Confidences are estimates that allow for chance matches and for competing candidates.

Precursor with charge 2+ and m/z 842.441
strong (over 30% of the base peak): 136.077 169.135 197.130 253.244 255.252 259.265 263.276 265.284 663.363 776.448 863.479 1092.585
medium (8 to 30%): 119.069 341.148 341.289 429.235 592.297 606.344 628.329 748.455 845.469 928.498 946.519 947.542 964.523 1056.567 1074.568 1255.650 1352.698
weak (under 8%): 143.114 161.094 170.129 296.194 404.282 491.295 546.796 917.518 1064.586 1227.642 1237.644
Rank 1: (+304.21)-VSDGISTQYPVVD (99%)
Mods: a TMTpro tag on the N-terminus
Elemental formula: C68[13C]7H119N15[15N]2O26
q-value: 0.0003
Measured neutral mass: 1682.867 Da
Cleavage: one end was not made by the enzyme
Assignments: 136.077 is imm. Y, 169.135 is internal PV-28, 197.130 is internal PV, 296.194 is internal PVV, 404.282 is b1, 429.235 is y4, 592.297 is y5, 606.344 is b3, 663.363 is b4, 748.455 is a5, 776.448 is b5, 845.469 is b6-18, 863.479 is b6, 946.519 is b7-18, 964.523 is b7, 1064.586 is a8, 1074.568 is b8-18, 1092.585 is b8, 1237.644 is b9-18, 1255.650 is b9, 1352.698 is b10

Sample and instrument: The sample under study is from Cricetulus griseus. Conditions of this sample: run type: fraction series; strain: CHO-K1 GS; material: cells; extract: tryptic peptides, high pH reversed-phase fraction; fraction: fraction 1. The peptides result from digestion with trypsin. Instrument = timsTOF Pro.